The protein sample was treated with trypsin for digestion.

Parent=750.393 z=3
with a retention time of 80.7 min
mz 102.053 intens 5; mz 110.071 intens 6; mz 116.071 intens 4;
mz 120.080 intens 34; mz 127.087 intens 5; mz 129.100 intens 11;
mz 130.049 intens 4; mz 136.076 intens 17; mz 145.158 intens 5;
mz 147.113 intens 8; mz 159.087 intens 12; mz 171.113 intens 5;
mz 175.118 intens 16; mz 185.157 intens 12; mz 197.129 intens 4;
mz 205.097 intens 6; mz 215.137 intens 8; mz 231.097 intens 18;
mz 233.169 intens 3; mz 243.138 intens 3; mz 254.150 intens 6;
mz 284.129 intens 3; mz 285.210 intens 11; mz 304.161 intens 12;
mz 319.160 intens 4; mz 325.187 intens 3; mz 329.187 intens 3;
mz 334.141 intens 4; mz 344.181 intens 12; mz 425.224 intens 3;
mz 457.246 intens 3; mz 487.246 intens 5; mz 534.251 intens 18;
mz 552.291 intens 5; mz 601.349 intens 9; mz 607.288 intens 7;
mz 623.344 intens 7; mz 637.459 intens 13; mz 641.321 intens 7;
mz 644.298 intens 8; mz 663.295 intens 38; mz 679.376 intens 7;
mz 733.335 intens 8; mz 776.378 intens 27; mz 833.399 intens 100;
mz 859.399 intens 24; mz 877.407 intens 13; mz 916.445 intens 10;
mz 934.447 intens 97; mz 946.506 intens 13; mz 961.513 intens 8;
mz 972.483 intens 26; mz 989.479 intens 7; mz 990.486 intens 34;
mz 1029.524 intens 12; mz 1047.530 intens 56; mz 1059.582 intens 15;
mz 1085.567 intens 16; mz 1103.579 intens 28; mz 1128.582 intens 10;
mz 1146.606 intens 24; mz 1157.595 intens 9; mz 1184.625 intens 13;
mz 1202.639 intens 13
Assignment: FGETGGLGGTLLVLTGIETEER
Estimated probability: 99%
Modified residues: none | Molecular formula: C98H161N25O35 | Monoisotopic mass: 2248.1587 Da | Share of listed intensity explained: 73% | Backbone bonds with an ion: 13 of 21 | Observed mass: 2248.157 Da | Order not shown by the fragments: F1-G2, T4-T10, T19-E20
Identified fragments: imm F = 120.08, int(GL) = 171.11, y1 = 175.12, int(TL-H2O) = 197.13, b2 = 205.10, int(TL) = 215.14, int(ET) = 231.10, y2 = 304.16, b3 = 334.14, int(IET) = 344.18, y4 = 534.25, b7-H2O = 644.30, y5 = 663.30, y6 = 776.38, y7 = 833.40, b10-H2O = 859.40, b10 = 877.41, y8-H2O = 916.45, y8 = 934.45, b11-H2O = 972.48, b11 = 990.49, y9-H2O = 1029.52, y9 = 1047.53, b12-H2O = 1085.57, b12 = 1103.58, y10-H2O = 1128.58, y10 = 1146.61, b13-H2O = 1184.63, b13 = 1202.64